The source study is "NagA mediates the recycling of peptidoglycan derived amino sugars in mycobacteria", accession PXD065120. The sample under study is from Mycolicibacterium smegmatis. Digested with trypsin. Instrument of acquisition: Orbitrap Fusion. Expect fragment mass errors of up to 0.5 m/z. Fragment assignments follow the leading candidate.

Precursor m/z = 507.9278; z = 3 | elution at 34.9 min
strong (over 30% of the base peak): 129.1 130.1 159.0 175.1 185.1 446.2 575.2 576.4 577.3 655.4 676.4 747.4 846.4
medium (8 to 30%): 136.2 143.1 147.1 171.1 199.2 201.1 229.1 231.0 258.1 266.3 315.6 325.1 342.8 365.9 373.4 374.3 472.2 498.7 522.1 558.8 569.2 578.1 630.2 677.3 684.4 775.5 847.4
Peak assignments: y1 at 175.1 | y4 at 446.2 | y5 at 575.2 | y6 at 676.4 | y7 at 775.5 | b5 at 577.3 | b7 at 747.4 | b8 or y8 at 846.4 | y6 isotope at 677.3
Peptide candidates:
1) DRGM[+15.9949]TVAVTESLAR (0.99)
Matched intensity: 37%; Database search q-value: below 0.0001; Protein: Threonine synthase (thrC, A0R220); Residues: 70-83; Precursor neutral mass: 1520.762 Da; Residues the ladder does not order: D1-T5, V6-A7, S11-A13